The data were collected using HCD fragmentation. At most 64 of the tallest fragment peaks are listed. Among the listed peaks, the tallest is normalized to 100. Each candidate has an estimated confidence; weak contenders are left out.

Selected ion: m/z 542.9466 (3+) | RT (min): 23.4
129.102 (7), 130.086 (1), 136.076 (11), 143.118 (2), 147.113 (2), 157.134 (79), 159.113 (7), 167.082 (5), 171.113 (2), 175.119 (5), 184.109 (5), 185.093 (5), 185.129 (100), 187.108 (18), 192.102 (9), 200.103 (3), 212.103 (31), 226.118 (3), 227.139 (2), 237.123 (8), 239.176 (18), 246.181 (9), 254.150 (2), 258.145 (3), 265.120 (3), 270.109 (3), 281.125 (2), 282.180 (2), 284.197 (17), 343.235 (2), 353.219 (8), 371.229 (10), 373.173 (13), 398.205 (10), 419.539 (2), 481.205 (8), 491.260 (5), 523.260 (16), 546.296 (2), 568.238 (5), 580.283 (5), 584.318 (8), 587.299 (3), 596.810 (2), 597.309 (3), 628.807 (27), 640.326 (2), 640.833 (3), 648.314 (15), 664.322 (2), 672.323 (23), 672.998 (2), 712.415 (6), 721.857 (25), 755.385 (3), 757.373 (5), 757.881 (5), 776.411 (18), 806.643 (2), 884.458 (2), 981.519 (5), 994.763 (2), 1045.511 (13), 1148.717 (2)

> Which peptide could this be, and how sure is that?
LAVSPNPGDKPM[Oxidation]TQR (confidence 99%)

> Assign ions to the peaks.
143.118: int. AV-CO
157.134: a2
159.113: int. VS-CO
167.082: int. SP-H2O
171.113: int. AV
175.119: y1
184.109: int. PN-CO
185.093: int. SP
185.129: b2
187.108: int. VS
212.103: int. PN
258.145: int. AVS
270.109: int. PGD
284.197: b3
343.235: a4
353.219: b4-H2O
371.229: b4
398.205: int. VSPN
481.205: int. PNPGD
491.260: y9-CH4SO++
523.260: y9++
580.283: y10++
584.318: y5-CH4SO
596.810: y11-CH4SO++
597.309: y11-CH4SO++ iso1
628.807: y11++
640.326: y12-CH4SO++
640.833: y12-CH4SO++ iso1
648.314: y5
672.323: y12++
712.415: y6-CH4SO
721.857: y13++
757.373: y14++
757.881: y14++ iso1
776.411: y6
884.458: y8-CH4SO
1045.511: y9

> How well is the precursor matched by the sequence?
A theoretical m/z of 542.9471 puts the error at -1.0 ppm.

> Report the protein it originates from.
Membrane protein FAM174A (FAM174A, Q8TBP5), residues 109 to 123.

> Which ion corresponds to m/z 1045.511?
m/z 1045.511 is labelled y9, which refers to the last 9 residues (PGDKPMTQR), charge 1+.

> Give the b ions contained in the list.
b2, b3 and b4.